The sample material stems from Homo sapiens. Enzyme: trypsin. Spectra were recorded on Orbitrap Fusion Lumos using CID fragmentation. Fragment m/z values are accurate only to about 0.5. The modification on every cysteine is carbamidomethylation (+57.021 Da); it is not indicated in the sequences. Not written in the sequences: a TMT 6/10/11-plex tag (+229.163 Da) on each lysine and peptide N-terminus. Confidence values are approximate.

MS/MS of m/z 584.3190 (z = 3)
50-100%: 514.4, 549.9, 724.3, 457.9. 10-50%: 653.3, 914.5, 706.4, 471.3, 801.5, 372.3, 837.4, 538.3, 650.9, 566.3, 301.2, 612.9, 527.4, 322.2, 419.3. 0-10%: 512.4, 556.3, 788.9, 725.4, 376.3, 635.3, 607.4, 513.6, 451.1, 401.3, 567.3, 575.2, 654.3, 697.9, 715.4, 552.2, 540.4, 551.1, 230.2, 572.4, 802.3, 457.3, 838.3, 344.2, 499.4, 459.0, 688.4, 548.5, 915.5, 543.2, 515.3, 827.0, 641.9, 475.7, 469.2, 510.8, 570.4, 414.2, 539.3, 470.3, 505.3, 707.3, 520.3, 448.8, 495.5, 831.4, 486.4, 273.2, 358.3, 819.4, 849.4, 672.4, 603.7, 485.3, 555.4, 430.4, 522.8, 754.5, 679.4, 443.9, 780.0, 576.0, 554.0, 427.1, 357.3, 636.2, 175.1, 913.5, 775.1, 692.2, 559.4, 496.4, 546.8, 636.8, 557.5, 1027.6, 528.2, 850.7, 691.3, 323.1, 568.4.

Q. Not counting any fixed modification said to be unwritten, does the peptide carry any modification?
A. Negative.

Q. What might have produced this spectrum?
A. TIVEELLADSEFR
Chance of being right: 99%

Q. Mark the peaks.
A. 322.2 y2 | 419.3 y7++ | 451.1 y3 | 457.9 b6++ | 475.7 y8++ | 514.4 b7++ | 520.3 y4-H2O | 538.3 y4 | 539.3 y4 M+1 | 540.4 y9++ | 549.9 b8++ | 607.4 b9++ | 635.3 y5-H2O | 636.2 y5-H2O M+1 | 650.9 b10++ | 653.3 y5 | 706.4 b11-H2O++ or y6-H2O | 715.4 b11++ | 724.3 y6 | 725.4 y6 M+1 | 788.9 b12++ | 801.5 b5 | 802.3 b5 M+1 | 837.4 y7 | 838.3 y7 M+1 | 914.5 b6 | 915.5 b6 M+1